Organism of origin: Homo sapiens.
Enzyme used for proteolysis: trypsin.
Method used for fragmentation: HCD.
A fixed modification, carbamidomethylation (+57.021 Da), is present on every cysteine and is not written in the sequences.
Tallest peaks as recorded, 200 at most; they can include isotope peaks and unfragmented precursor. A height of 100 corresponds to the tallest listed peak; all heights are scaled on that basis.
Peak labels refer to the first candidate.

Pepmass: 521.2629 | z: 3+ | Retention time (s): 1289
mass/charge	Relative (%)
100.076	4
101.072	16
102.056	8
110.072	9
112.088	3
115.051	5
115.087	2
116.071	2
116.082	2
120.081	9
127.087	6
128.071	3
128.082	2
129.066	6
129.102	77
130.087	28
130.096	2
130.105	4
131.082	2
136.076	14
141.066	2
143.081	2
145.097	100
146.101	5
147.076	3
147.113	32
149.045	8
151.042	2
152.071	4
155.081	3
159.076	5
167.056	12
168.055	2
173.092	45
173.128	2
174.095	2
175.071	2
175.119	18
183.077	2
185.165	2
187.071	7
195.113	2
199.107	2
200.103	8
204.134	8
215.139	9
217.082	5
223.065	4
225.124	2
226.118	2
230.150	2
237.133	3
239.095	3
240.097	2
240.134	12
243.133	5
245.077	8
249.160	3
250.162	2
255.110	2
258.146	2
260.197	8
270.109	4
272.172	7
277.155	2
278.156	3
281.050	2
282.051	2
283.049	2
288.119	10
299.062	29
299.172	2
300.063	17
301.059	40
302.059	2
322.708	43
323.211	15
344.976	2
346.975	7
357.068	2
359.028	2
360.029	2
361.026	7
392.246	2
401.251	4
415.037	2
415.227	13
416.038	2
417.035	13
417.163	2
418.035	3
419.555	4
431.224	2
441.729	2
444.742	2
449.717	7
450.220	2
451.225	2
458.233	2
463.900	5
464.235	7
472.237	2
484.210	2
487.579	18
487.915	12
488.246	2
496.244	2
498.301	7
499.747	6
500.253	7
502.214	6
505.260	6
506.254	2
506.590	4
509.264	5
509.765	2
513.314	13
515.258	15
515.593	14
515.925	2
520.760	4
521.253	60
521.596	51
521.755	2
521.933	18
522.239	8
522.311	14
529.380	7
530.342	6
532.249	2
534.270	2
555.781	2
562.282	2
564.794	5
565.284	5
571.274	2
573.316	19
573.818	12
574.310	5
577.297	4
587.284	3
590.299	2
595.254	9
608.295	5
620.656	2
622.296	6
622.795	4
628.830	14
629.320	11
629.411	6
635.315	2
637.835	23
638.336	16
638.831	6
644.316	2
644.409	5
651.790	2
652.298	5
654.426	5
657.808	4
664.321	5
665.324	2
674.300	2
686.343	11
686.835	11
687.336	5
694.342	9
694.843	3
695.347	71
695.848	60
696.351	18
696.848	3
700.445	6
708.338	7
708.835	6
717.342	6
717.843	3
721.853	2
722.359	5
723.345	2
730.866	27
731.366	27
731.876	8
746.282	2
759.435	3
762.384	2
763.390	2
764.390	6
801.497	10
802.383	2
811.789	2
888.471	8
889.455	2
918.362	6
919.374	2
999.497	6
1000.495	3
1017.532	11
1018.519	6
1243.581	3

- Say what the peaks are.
  147.113 = y1+, 260.197 = y2+, 529.380 = y4+, 644.409 = y5+, 322.708 = y5++, 759.435 = y6+, 888.471 = y7+, 444.742 = y7++, 1017.532 = y8+, 509.264 = y8++, 573.316 = y9++, 637.835 = y10++, 695.347 = y11++, 463.900 = y11+++, 730.866 = y12++, 487.579 = y12+++, 173.092 = b2+, 288.119 = b3+, 417.163 = b4+, 674.300 = b6+, 918.362 = b8+, 595.254 = b10++, 651.790 = b11++, 708.338 = b12++, 129.102 = y1-H2O+, 130.087 = y1-NH3+, 500.253 = y8-H2O++, 564.794 = y9-NH3++, 628.830 = y10-H2O++, 629.320 = y10-NH3++, 686.343 = y11-H2O++, 686.835 = y11-NH3++, 721.853 = y12-H2O++, 722.359 = y12-NH3++, 155.081 = b2-H2O+, 270.109 = b3-H2O+, 145.097 = a2+, 515.258 = precursor-H2O+++, 159.076 = internal-AD-CO, 187.071 = internal-AD, 217.082 = internal-DE-CO, 230.150 = internal-EK-CO, 240.134 = internal-EK-H2O, 245.077 = internal-DE, 258.146 = internal-EK, 498.301 = internal-DRIL, 502.214 = internal-DEKE, 102.056 = imm E, 112.088 = imm R-NH3, 130.105 = y1-H2O+ iso1, 146.101 = a2+ iso1, 174.095 = b2+ iso1, 323.211 = y5++ iso1, 464.235 = y11+++ iso1, 487.915 = y12+++ iso1, 488.246 = y12+++ iso2, 509.765 = y8++ iso1, 515.593 = precursor-H2O+++ iso1, 515.925 = precursor-H2O+++ iso2, 573.818 = y9++ iso1, 638.336 = y10++ iso1, 687.336 = y11-NH3++ iso1, 695.848 = y11++ iso1, 696.351 = y11++ iso2, 696.848 = y11++ iso3, 708.835 = b12++ iso1, 731.366 = y12++ iso1

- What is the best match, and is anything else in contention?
  TADEKEEDDRILK 99%